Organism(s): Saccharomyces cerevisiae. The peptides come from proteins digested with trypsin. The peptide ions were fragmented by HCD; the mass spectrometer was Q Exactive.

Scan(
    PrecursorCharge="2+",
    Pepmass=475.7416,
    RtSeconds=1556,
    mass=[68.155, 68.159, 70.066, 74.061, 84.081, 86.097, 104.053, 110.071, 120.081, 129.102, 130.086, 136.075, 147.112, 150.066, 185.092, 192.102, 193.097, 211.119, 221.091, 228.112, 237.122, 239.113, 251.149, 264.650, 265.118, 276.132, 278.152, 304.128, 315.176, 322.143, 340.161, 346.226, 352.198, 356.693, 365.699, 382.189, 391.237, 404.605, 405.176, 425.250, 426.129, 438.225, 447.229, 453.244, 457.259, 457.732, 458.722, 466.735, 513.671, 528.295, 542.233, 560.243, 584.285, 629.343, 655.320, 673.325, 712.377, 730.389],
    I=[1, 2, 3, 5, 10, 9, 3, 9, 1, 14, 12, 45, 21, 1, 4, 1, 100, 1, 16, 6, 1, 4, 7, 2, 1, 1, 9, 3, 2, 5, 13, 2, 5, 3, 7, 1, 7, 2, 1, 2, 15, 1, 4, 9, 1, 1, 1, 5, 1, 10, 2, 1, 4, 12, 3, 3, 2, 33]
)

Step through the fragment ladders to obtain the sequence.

The precursor at m/z 475.7416 with charge 2+ has a neutral mass of 949.469 Da.

y series from the C-terminal end, starting value H2O + H+ (19.018):
y1 147.112: +128.094 = K
y2 278.152: +131.040 = M
y3 391.237: +113.085 = L/I
y4 528.295: +137.058 = H
y5 629.343: +101.048 = T
y6 730.389: +101.046 = T
What is left from the last y ion to MH+: 220.09 = maybe G + Y; order not shown

The b-ion series, read from the N-terminus, with a start of 1.007 (one proton):
b2 221.091: +220.084 = maybe G + Y; order not shown
b(n) 560.243: +339.152 = a gap, not read here
b(n) 673.325: +113.082 = L/I
Beyond the last b ion, up to the whole peptide (MH+, less water): 259.14 = maybe K + M; order not shown

These steps get as far as [gap 220.084]TTHLMK, leaving the gaps open. L stands for leucine or isoleucine, which have the same mass.

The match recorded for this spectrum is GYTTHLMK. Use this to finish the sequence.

220.084: GY, 220.085 by calculation
Calculated mass 949.469 Da; observed 949.469 Da.

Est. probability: 99%
Peak assignments: 74.061 (imm. T), 84.081 (imm. K-NH3), 86.097 (imm. L/I), 104.053 (imm. M), 110.071 (imm. H), 129.102 (y1-H2O), 130.086 (y1-NH3), 136.075 (imm. Y), 147.112 (y1), 193.097 (a2), 211.119 (internal TH-CO), 221.091 (b2), 237.122 (internal YT-CO), 239.113 (internal TH), 251.149 (internal HL), 264.650 (y4++), 265.118 (internal YT), 278.152 (y2), 304.128 (b3-H2O), 315.176 (y5++), 340.161 (internal TTH), 352.198 (internal THL), 356.693 (y6-H2O++), 365.699 (y6++), 382.189 (internal HLM), 391.237 (y3), 405.176 (b4-H2O), 438.225 (y7-H2O++), 447.229 (y7++), 453.244 (internal TTHL), 466.735 (p-H2O++), 528.295 (y4), 542.233 (b5-H2O), 560.243 (b5), 629.343 (y5), 655.320 (b6-H2O), 673.325 (b6), 712.377 (y6-H2O), 730.389 (y6)